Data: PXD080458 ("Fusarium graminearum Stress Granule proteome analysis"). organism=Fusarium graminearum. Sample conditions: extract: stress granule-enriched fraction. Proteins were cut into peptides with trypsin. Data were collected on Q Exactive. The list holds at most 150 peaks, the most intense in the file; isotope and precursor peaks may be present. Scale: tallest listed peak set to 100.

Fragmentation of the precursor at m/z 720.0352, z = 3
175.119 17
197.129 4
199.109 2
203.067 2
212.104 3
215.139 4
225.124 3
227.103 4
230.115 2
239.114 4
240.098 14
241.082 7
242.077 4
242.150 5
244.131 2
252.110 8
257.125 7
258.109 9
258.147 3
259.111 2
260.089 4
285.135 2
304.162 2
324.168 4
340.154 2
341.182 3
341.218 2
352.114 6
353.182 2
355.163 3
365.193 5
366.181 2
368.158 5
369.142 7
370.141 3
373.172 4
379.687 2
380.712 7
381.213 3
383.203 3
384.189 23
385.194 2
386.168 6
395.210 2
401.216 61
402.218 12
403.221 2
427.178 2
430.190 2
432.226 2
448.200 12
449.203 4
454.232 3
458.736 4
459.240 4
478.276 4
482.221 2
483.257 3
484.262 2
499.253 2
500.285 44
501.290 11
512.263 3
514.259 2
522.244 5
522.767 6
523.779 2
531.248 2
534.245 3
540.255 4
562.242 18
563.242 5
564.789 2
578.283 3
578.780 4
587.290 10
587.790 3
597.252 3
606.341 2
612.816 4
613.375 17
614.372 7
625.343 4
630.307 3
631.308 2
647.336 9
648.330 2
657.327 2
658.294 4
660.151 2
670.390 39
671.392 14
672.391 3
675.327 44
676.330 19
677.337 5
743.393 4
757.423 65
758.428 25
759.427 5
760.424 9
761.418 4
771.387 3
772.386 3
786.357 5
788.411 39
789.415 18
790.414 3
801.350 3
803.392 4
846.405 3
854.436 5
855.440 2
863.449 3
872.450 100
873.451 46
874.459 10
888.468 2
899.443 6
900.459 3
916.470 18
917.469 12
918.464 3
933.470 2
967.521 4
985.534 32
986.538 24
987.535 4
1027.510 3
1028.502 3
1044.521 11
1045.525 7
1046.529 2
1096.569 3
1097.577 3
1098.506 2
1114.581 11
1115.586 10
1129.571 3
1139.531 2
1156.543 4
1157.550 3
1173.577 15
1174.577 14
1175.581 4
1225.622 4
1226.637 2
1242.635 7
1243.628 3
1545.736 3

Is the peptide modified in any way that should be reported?
Nope.

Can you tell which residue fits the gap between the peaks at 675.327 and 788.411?
The residue matching the gap of 113.084 is leucine or isoleucine (L/I), residue mass 113.084.

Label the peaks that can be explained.
  175.119 y1 +R
  304.162 y2 +E
  401.216 y3 +P
  500.285 y4 +V
  613.375 y5 +I
  670.390 y6 +G
  757.423 y7 +S
  872.450 y8 +D
  985.534 y9 +I
  1114.581 y10 +E
  1242.635 y11 +Q
  448.200 b3 +YFH
  562.242 b4 +N
  675.327 b5 +L
  788.411 b6 +I
  916.470 b7 +Q
  458.736 b7++
  1044.521 b8 +Q
  522.767 b8++
  1173.577 b9 +E
  587.290 b9++
  1545.736 b13
  383.203 y3-H2O
  384.189 y3-NH3
  483.257 y4-NH3
  854.436 y8-H2O
  967.521 y9-H2O
  1096.569 y10-H2O
  612.816 y11-H2O++
  430.190 b3-H2O
  658.294 b5-NH3
  771.387 b6-NH3
  899.443 b7-NH3
  1027.510 b8-NH3
  514.259 b8-NH3++
  1156.543 b9-NH3
  578.283 b9-H2O++
  578.780 b9-NH3++
  534.245 a4
  647.336 a5
  197.129 internal VP
  199.109 internal PE-CO
  203.067 internal DS
  227.103 internal PE
  230.115 internal QE-CO
  240.098 internal QE-H2O
  242.077 internal DSG-H2O
  242.150 internal IQ
  252.110 internal HN
  257.125 internal QQ
  258.109 internal QE
  258.147 internal SGI
  260.089 internal DSG
  285.135 internal FH
  341.218 internal NLI
  365.193 internal HNL
  368.158 internal QQE-H2O
  373.172 internal IDSG
  386.168 internal QQE
  478.276 internal HNLI
  499.253 internal IQQE
  512.263 internal FHNL
  259.111 internal QE isotope
  385.194 y3-NH3 isotope
  402.218 y3 isotope
  403.221 y3 2nd isotope
  449.203 b3 isotope
  459.240 b7++ isotope
  484.262 y4-NH3 isotope
  501.290 y4 isotope
  563.242 b4 isotope
  587.790 b9++ isotope
  671.392 y6 isotope
  672.391 y6 2nd isotope
  676.330 b5 isotope
  677.337 b5 2nd isotope
  758.428 y7 isotope
  759.427 y7 2nd isotope
  772.386 b6-NH3 isotope
  789.415 b6 isotope
  790.414 b6 2nd isotope
  855.440 y8-H2O isotope
  873.451 y8 isotope
  874.459 y8 2nd isotope
  917.469 b7 isotope
  986.538 y9 isotope
  987.535 y9 2nd isotope
  1045.525 b8 isotope
  1046.529 b8 2nd isotope
  1097.577 y10-H2O isotope
  1115.586 y10 isotope
  1157.550 b9-NH3 isotope
  1174.577 b9 isotope
  1175.581 b9 2nd isotope
  1243.628 y11 isotope

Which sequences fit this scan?
YFHNLIQQEIDSGIVPER (0.99)

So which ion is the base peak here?
The annotation at m/z 872.450 is y8, which stands for the last 8 residues (DSGIVPER), charge 1+.

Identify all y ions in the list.
y1, y2, y3, y4, y5, y6, y7, y8, y9, y10 and y11.